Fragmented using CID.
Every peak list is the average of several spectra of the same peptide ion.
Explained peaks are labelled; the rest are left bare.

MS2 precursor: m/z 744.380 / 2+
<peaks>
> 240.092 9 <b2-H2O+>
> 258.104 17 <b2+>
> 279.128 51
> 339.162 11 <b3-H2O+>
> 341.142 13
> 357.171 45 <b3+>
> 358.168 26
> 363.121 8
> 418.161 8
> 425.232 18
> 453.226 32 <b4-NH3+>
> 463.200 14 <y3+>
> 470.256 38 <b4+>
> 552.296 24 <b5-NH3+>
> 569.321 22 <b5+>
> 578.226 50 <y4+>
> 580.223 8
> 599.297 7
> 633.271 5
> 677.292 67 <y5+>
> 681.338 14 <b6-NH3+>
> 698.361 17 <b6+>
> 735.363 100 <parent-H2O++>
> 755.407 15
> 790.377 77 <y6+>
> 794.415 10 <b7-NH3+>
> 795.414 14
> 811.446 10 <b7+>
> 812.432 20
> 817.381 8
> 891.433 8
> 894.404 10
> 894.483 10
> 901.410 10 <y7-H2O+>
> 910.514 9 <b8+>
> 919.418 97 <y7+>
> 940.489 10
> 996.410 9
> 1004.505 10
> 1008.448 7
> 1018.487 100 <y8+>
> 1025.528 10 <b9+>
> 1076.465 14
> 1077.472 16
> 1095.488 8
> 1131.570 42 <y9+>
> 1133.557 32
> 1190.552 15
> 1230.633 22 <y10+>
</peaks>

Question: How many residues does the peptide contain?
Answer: It contains 12 residues.

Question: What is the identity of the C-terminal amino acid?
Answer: Arginine [R].

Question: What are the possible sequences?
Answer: QEVIVELVDQC[Carbamidomethyl]R
ID confidence: 0.99

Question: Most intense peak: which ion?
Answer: What appears at m/z 735.363 is parent-H2O++, namely the whole peptide after loss of water.

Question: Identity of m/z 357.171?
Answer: Peak m/z 357.171 -> b3+: the first 3 residues (QEV), charge 1+.

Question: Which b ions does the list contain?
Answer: b2, b3, b4, b5, b6, b7, b8 and b9.

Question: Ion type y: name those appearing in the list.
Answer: y3, y4, y5, y6, y7, y8, y9 and y10.